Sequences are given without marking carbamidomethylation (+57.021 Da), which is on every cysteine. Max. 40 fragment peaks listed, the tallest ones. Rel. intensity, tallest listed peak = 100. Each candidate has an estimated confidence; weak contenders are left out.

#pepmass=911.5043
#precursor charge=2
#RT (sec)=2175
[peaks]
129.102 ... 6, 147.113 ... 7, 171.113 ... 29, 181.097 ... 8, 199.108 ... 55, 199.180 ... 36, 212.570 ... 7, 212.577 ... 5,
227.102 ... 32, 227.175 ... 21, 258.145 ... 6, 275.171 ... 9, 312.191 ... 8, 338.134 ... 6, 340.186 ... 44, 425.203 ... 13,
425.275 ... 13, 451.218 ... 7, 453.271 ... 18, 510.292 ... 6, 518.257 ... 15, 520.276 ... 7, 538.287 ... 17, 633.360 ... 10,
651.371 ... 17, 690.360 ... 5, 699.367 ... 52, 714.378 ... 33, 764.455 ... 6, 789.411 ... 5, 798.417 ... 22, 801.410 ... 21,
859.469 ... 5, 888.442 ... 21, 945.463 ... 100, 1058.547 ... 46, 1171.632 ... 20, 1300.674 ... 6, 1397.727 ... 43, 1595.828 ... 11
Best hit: LLPTPELLGSSPVNEQK, probability 99%
Molecular formula: C81H136N20O27
Precursor mass error: +3.1 ppm
Intensity explained: 95%
Bonds covered: 12 of 16
Termini: one end was not made by the enzyme
Order not shown by the fragments: P3-T4, P12-V13, N14-E15
Annotated peaks: y1+ at 147.113 | y2+ at 275.171 | y4+ at 518.257 | y6+ at 714.378 | y7+ at 801.410 | y8+ at 888.442 | y9+ at 945.463 | y10+ at 1058.547 | y11+ at 1171.632 | y12+ at 1300.674 | y13+ at 1397.727 | y13++ at 699.367 | y15+ at 1595.828 | y15++ at 798.417 | b2+ at 227.175 | b4+ at 425.275 | b6+ at 651.371 | b7+ at 764.455 | y1-H2O+ at 129.102 | y2-NH3+ at 258.145 | y13-H2O++ at 690.360 | y15-H2O++ at 789.411 | b6-H2O+ at 633.360 | a2+ at 199.180 | internal LG at 171.113 | internal PT-H2O at 181.097 | internal PT at 199.108 | internal PE at 227.102 | internal LPT at 312.191 | internal PEL at 340.186 | internal PTPE at 425.203 | internal PELL at 453.271 | internal PELLG at 510.292 | internal PTPEL at 538.287

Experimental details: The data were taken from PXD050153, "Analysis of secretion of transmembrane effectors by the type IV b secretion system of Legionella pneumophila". Sample: Legionella pneumophila. Proteolysis: trypsin. Instrument: Q Exactive, HCD.